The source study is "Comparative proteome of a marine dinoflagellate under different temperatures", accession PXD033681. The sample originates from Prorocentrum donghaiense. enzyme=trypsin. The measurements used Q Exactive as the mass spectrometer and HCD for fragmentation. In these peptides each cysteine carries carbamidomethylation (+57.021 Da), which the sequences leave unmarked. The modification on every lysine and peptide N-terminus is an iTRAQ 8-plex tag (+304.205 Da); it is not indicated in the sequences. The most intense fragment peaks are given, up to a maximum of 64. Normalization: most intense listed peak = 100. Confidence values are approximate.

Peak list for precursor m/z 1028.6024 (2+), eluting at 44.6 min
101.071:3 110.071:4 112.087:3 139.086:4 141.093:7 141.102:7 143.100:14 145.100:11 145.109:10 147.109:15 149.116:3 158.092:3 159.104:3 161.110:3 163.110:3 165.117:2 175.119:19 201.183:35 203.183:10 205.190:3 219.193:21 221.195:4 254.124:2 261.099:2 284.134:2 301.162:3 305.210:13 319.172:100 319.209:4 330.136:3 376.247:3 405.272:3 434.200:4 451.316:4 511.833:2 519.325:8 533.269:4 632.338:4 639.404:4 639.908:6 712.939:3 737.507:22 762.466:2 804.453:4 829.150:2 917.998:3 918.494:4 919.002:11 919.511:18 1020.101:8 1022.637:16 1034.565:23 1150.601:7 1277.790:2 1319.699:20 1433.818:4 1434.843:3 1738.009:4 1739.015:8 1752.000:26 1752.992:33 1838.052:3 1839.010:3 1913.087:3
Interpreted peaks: 175.119 [y1 +R], 319.172 [y3 +GS], 434.200 [y4 +D], 533.269 [y5 +V], 632.338 [y6 +V], 1034.565 [y10], 1319.699 [y13 +GID], 737.507 [b1 +K], 1022.637 [b4 +GID], 1277.790 [b7 +VGV], 639.404 [b7²⁺], 712.939 [b8²⁺ +F], 762.466 [b9²⁺ +V], 1738.009 [b11 +VD], 158.092 [y1-NH3], 301.162 [y3-H2O], 1020.101 [precursor-NH3²⁺], 112.087 [R-NH3 immonium], 305.210 [intact tag], 639.908 [b7²⁺ iso1], 1739.015 [b11 iso1]
Peptide call: KGIDVGVFVVDGSR, probability 0.99
PTMs: only the fixed ones; Formula: C78[13C]14H154N24[15N]2O26; Monoisotopic mass: 2055.1938 Da; Matched intensity: 46%; Bond coverage: 8 of 13; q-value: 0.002; Residues the ladder does not order: G2-D4, V5-V7, G12-S13